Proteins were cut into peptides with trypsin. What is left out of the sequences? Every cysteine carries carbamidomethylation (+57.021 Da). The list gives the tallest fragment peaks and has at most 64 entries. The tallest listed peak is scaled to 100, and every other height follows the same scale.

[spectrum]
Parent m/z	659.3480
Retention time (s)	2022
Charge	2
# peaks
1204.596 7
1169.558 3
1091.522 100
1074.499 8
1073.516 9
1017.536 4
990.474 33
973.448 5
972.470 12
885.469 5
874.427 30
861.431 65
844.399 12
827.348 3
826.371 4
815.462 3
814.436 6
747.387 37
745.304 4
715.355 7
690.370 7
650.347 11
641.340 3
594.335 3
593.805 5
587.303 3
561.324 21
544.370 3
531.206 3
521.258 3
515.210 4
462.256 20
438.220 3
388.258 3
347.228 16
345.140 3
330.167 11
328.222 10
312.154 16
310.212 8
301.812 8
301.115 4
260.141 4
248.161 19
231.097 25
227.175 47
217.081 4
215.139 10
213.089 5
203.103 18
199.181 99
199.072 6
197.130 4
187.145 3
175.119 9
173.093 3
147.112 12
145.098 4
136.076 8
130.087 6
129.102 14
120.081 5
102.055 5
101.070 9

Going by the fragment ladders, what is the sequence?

The precursor ion (m/z 659.3480, charge 2+) has a neutral mass of 1316.681 Da.

y series read C-terminus first; origin at water plus a proton (19.018):
y1 147.112: +128.094 = K
y2 248.161: +101.049 = T
y3 347.228: +99.067 = V
y4 462.256: +115.028 = D
y5 561.324: +99.068 = V
y6 690.370: +129.046 = E
y7 747.387: +57.017 = G
y8 861.431: +114.044 = N
y9 990.474: +129.043 = E
y10 1091.522: +101.048 = T
y11 1204.596: +113.074 = L/I
Subtracting the last y ion from MH+: 113.09 = L/I

b ladder as read from the N-terminus, with a proton (1.007) as the base:
b2 227.175: +226.168 = possibly L/I + L/I
b3 328.222: +101.047 = T

The matching peptide is LLTENGEVDVTK; 1316.682 Da is its calculated mass. The ladders do not distinguish L from I.

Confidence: 99%
Explained peaks:
102.055	imm. E
129.102	y1-H2O+
130.087	y1-NH3+
147.112	y1+
187.145	internal LT-CO
197.130	internal LT-H2O
199.181	a2+
203.103	internal TE-CO
213.089	internal TE-H2O
215.139	internal LT
227.175	b2+
231.097	internal TE
248.161	y2+
301.115	internal ENG
310.212	b3-H2O+
328.222	b3+
345.140	internal TEN
347.228	y3+
462.256	y4+
561.324	y5+
593.805	y11-H2O++
650.347	precursor-H2O++
690.370	y6+
747.387	y7+
844.399	y8-NH3+
861.431	y8+
972.470	y9-H2O+
973.448	y9-NH3+
990.474	y9+
1073.516	y10-H2O+
1074.499	y10-NH3+
1091.522	y10+
1204.596	y11+